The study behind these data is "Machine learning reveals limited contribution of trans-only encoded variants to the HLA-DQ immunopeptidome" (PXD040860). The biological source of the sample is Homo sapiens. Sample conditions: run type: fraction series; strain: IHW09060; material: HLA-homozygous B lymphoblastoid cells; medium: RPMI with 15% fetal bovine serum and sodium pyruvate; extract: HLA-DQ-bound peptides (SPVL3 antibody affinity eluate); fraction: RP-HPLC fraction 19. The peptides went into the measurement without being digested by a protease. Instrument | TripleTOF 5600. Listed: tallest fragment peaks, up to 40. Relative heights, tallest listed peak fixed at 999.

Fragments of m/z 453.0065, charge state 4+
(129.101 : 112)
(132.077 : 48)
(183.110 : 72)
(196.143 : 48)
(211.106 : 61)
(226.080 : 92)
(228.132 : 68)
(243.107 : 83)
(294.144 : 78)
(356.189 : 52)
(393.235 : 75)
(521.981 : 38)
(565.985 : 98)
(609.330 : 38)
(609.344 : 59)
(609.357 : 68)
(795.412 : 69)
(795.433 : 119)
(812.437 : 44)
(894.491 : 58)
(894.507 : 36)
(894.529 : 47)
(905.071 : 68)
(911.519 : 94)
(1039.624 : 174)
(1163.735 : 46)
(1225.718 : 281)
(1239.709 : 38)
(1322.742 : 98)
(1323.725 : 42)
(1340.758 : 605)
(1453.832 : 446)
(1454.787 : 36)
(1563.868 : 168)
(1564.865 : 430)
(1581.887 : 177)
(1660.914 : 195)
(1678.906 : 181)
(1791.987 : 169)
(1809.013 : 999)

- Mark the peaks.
  y6 = 812.437 | y7 +V = 911.519 | y8 +K = 1039.624 | y10 +SV = 1225.718 | y11 +D = 1340.758 | y12 +I = 1453.832 | y13 +Q = 1581.887 | y14³⁺ +N = 565.985 | b2 +LN = 228.132 | b3 +Q = 356.189 | y5-NH3 = 609.344 | y6-NH3 = 795.433 | y7-NH3 = 894.491 | y11-H2O = 1322.742 | y11-NH3 = 1323.725 | y13-H2O = 1563.868 | y13-NH3 = 1564.865 | y14-NH3 = 1678.906 | b2-NH3 = 211.106 | precursor = 1809.013 | internal-NQ = 243.107

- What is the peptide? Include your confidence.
  1. LNQIDSVKVWPRRPT - firm, 99%

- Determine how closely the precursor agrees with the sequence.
  The m/z should be 453.0087 in theory, so the error is -4.9 ppm.